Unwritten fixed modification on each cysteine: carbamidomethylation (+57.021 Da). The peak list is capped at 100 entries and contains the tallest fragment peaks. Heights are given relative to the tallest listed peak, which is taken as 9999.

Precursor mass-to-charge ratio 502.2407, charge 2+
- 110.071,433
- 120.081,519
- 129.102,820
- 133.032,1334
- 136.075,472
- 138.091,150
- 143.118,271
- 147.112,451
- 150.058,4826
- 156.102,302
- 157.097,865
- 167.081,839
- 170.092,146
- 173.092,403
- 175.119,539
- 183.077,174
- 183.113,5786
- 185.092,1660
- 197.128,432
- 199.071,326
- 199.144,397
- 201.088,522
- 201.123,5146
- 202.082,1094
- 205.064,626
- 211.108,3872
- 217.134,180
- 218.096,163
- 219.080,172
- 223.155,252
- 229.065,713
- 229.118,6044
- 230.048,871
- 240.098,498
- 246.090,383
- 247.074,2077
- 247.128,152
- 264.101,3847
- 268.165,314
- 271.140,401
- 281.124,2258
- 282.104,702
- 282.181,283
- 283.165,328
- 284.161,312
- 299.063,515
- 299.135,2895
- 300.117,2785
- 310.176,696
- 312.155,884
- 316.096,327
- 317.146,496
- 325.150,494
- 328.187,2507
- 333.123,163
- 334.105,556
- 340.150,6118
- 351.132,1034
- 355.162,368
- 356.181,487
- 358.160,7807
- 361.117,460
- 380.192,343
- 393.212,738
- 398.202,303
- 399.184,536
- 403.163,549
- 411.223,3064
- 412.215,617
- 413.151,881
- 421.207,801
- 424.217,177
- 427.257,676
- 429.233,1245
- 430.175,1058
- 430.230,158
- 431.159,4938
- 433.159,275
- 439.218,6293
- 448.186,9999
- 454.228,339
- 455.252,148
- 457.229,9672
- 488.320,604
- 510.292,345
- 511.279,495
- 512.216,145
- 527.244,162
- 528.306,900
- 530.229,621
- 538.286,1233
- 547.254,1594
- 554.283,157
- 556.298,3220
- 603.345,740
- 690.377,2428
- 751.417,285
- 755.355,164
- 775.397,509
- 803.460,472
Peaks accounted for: 448.186 [y4]; 457.229 [b4]; 358.160 [b3]; 439.218 [b4-H2O]; 340.150 [b3-H2O]; 229.118 [b2]; 201.123 [a2]; 431.159 [y4-NH3]; 150.058 [y1]; 211.108 [b2-H2O]; 264.101 [y2]; 556.298 [b5]; 299.135 [int(PSN)]; 328.187 [int(VEV)]; 281.124 [int(PSN-H2O)]; 247.074 [y2-NH3]; 185.092 [int(PS)]; 547.254 [y5]; 429.233 [a4]; 538.286 [b5-H2O]; 202.082 [int(SN)]; 430.175 [y4-H2O]; 351.132 [y3]; 528.306 [a5]; 157.097 [int(PS-CO)]; 167.081 [int(PS-H2O)]; 310.176 [int(VEV-H2O)]; 427.257 [int(VEVV)]; 530.229 [y5-NH3]; 334.105 [y3-NH3]; 197.128 [int(VP)]; 199.144 [int(VV)]; 246.090 [y2-H2O]; 284.161 [int(VPS)]; 398.202 [int(VPSN)]; 333.123 [y3-H2O]
Candidate: EVEVVPSNM
Certainty: 99%
Chemical formula: C42H70N10O16S; Error: -2.3 ppm; Share of listed intensity explained: 71%; Organism: Homo sapiens; Precursor neutral mass: 1002.467 Da; Order taken from the database: E1-V2

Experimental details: The sample comes from Homo sapiens. Fragmentation by HCD.